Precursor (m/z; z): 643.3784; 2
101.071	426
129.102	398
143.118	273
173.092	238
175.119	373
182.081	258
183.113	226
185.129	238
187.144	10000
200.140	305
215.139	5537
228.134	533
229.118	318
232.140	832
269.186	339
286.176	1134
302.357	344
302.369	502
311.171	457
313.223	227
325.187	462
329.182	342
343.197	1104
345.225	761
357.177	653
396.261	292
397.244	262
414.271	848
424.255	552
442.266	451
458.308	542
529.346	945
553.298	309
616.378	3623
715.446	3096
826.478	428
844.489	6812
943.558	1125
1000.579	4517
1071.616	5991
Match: TLAGVEVSALLGR, almost certain, 99%
Formula: C56H100N16O18; Calculated monoisotopic mass: 1284.7402 Da; Error: +1.6 ppm; Intensity explained: 91%; Backbone bonds with an ion: 11 of 12; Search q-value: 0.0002; Protein: ATP synthase subunit beta (atpD, Q5ZRA1); Location: 247-259; Termini: one end was not made by the enzyme
Annotated peaks: y1 (175.119) | internal-LA (185.129) | a2 (187.144) | b2 (215.139) | internal-AGV (228.134) | internal-VE (229.118) | y2 (232.140) | b3 (286.176) | b4-H2O (325.187) | b4 (343.197) | y3 (345.225) | internal-AGVE (357.177) | a5 (414.271) | b5-H2O (424.255) | b5 (442.266) | y4 (458.308) | y5 (529.346) | b6-H2O (553.298) | y6 (616.378) | y7 (715.446) | y8-H2O (826.478) | y8 (844.489) | y9 (943.558) | y10 (1000.579) | y11 (1071.616)

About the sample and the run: The sample originates from Legionella pneumophila. The peptides come from proteins digested with trypsin. Mass spectrometer Q Exactive, fragmentation HCD.